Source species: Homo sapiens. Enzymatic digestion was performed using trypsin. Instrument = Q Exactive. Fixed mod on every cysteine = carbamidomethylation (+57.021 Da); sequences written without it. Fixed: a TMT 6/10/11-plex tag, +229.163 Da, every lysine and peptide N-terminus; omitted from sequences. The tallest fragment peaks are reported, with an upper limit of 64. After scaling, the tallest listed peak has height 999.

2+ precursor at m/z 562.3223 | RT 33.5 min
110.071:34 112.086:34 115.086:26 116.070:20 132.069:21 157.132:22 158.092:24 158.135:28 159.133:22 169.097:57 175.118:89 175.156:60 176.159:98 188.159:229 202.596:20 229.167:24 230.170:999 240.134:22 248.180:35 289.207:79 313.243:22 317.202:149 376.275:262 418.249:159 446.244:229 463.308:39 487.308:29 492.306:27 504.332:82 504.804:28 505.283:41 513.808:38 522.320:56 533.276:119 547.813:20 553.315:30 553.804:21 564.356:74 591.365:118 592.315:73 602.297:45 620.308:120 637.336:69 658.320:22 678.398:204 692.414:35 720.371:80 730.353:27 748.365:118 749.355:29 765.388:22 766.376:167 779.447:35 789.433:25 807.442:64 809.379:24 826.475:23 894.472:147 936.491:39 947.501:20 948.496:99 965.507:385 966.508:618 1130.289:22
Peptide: STDSGAK
Conf.: very likely, 95%
Chemical formula: C41[13C]8H84N10[15N]2O17; Precursor error: +1.2 ppm; Bonds covered: 5 of 6; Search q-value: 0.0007; Residues whose order the peaks leave open: G5-A6
Assignments: intact tag at 230.170, y1 at 376.275, b2 at 418.249, b1 at 317.202, b4 at 620.308, b3 at 533.276, b6 at 748.365, y4 at 591.365, y3 at 504.332, a6 at 720.371, a1 at 289.207, a4 at 592.315, y6 at 807.442, b4-H2O at 602.297, a3 at 505.283, precursor-H2O++ at 553.315, y3-NH3 at 487.308, b6-H2O at 730.353, y6-H2O at 789.433, precursor-NH3++ at 553.804